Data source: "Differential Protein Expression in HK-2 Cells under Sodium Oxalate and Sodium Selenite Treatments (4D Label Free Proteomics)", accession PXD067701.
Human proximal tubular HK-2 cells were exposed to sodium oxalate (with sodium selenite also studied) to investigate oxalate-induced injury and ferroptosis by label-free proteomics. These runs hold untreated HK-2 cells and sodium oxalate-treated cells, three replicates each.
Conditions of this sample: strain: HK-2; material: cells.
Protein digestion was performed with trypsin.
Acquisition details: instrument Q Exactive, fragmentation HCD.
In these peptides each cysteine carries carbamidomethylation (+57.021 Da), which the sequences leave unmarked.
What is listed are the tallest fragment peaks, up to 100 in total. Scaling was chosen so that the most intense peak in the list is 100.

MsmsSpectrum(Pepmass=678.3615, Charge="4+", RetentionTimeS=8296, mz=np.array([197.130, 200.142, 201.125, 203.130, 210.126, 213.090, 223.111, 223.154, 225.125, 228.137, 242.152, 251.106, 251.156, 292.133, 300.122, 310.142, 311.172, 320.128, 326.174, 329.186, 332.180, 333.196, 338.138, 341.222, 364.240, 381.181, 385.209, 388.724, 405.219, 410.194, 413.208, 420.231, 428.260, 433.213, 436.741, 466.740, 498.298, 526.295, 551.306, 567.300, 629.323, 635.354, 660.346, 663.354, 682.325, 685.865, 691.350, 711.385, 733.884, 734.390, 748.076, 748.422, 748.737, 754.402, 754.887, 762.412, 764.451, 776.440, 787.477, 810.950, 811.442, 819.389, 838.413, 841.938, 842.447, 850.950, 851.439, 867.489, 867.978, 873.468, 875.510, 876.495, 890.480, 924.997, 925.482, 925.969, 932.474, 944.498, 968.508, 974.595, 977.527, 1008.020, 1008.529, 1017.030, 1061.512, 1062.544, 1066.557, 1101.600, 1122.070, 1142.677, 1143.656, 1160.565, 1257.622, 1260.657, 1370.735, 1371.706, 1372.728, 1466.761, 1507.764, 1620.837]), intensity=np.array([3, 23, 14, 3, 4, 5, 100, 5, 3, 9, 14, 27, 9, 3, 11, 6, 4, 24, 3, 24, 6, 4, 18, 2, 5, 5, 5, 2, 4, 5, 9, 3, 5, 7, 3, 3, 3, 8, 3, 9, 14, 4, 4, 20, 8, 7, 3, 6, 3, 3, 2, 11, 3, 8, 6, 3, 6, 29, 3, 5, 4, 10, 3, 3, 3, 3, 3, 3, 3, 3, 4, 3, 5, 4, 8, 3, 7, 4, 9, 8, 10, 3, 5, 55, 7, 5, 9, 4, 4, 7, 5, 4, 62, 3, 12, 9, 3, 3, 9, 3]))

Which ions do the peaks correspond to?
333.20 → y2 +WK
420.23 → y3 +S
567.30 → y4 +F
682.33 → y5 +D
819.39 → y6 +H
410.19 → y6(2+)
932.47 → y7 +L
466.74 → y7(2+)
1061.51 → y8 +E
1160.57 → y9 +V
1257.62 → y10 +P
629.32 → y10(2+)
1370.74 → y11 +L
685.87 → y11(2+)
1507.76 → y12 +H
754.40 → y12(2+)
1620.84 → y13 +L
810.95 → y13(2+)
867.49 → y14(2+) +I
925.00 → y15(2+) +D
968.51 → y16(2+) +S
1017.03 → y17(2+) +P
1066.56 → y18(2+) +V
711.39 → y18(3+)
251.11 → b2 +SY
338.14 → b3 +S
1008.02 → y17-18(2+)
1008.53 → y17-17(2+)
1122.07 → y19-17(2+)
320.13 → b3-18
433.21 → b4-18
660.35 → b6-18
223.11 → a2
310.14 → a3
197.13 → internal VP
200.14 → internal QV-28
201.13 → internal SL
228.14 → internal QV
242.15 → internal LQ
300.12 → internal PSD
311.17 → internal SLQ-18
326.17 → internal PVE
329.19 → internal SLQ
341.22 → internal LQV
364.24 → internal ILH
413.21 → internal PSDI
526.30 → internal PSDIL
663.35 → internal PSDILH
691.35 → internal PVELHD

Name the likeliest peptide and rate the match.
1. SYSLQVPSDILHLPVELHDFSWK [near certain]